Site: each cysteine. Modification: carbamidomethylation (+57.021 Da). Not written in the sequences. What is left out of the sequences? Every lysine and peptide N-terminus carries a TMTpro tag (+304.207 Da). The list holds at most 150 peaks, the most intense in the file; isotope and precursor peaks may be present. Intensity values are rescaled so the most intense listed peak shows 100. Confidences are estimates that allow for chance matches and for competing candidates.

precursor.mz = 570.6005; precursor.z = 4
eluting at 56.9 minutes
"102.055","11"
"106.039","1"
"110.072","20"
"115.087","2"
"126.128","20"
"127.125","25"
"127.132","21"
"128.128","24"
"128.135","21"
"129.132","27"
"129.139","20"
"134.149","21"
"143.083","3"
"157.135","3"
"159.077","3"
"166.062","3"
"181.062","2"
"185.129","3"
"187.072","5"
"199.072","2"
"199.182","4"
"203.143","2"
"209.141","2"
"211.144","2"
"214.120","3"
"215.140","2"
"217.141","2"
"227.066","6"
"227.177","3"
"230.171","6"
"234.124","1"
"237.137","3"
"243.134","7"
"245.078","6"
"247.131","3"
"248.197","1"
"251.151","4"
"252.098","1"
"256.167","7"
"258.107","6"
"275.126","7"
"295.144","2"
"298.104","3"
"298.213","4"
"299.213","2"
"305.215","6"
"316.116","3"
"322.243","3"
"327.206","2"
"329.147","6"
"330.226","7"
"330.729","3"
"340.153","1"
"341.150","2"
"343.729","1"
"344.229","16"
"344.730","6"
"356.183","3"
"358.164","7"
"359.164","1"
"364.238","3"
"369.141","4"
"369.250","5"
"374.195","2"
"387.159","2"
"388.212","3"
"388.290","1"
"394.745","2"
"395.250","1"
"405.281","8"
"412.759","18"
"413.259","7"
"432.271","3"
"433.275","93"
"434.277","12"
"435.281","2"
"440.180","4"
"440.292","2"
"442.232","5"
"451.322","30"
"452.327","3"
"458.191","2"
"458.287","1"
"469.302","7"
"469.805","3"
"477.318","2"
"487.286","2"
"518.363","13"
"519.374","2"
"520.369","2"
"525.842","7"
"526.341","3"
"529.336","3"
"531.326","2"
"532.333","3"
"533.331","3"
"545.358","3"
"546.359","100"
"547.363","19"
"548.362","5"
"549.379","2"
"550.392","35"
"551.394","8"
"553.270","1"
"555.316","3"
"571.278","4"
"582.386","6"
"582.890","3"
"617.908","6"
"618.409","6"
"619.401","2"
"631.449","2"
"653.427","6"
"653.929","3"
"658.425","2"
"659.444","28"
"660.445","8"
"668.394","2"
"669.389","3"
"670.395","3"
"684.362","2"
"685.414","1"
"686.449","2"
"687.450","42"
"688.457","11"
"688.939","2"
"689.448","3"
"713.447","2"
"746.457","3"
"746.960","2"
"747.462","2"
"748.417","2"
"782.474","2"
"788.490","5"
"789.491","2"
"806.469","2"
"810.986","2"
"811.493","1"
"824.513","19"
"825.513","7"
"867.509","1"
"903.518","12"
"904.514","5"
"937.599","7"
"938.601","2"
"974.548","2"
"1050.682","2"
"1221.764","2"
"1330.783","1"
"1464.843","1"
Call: QILEDAAALIIHHVK
Estimated confidence: secure
Calculated mass: 2278.3658 Da
Backbone bonds with an ion: 14 of 14
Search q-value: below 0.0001
From protein: Paired amphipathic helix protein Sin3a (Sin3a, Q60520)
Position in protein: 786-800
Precursor neutral mass: 2278.373 Da
Order not fixed by the main ion series: none
Fragment ions: imm E (102.055), imm H (110.072), internal-AA-CO (115.087), reporter ion (126.128), reporter ion (127.125), reporter ion (127.132), reporter ion (128.128), reporter ion (128.135), reporter ion (129.132), reporter ion (129.139), reporter ion (134.149), internal-AA (143.083), internal-AL-CO (157.135), internal-DA-CO (159.077), internal-AL (185.129), internal-DA (187.072), internal-IL-CO (199.182), internal-HV-CO (209.141), internal-AAA (214.120), internal-LE-CO (215.140), internal-ED-H2O (227.066), internal-IL (227.177), internal-HV (237.137), internal-LE (243.134), internal-ED (245.078), internal-HH-CO (247.131), internal-IH (251.151), internal-AAL (256.167), internal-HH (275.126), internal-EDA-H2O (298.104), internal-ALI (298.213), internal-ALI M+1 (299.213), intact tag (305.215), internal-EDA (316.116), internal-AAAL (327.206), internal-DAAA (329.147), internal-LED-H2O (340.153), y3++ (344.229), y3++ M+1 (344.730), internal-LED (358.164), internal-LED M+1 (359.164), internal-IIH (364.238), internal-AALI (369.250), internal-HHV (374.195), internal-IHH (388.212), a1 (405.281), y4++ (412.759), y4++ M+1 (413.259), b1 (433.275), b1 M+1 (434.277), b1 M+2 (435.281), y1 (451.322), y1 M+1 (452.327), y5++ (469.302), y5++ M+1 (469.805), internal-LIIH (477.318), a2 (518.363), y6++ (525.842), y6++ M+1 (526.341), b2-NH3 (529.336), b2 (546.359), b2 M+1 (547.363), b2 M+2 (548.362), y2 (550.392), y2 M+1 (551.394), y7++ (582.386), y7++ M+1 (582.890), y8++ (617.908), y8++ M+1 (618.409), a3 (631.449), y9++ (653.427), y9++ M+1 (653.929), b3 (659.444), b3 M+1 (660.445), y3 (687.450), y3 M+1 (688.457), y10++ (688.939), y11++ (746.457), y11++ M+1 (746.960), y11++ M+2 (747.462), b4 (788.490), b4 M+1 (789.491), y12++ (810.986), y12++ M+1 (811.493), y4 (824.513), y4 M+1 (825.513), b5 (903.518), b5 M+1 (904.514), y5 (937.599), y5 M+1 (938.601), b6 (974.548), y6 (1050.682)

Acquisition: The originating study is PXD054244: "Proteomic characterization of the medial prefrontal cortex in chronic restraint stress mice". This sample is of Mus musculus origin. The protein sample was treated with trypsin for digestion. The experiment used Orbitrap Fusion Lumos as its mass spectrometer.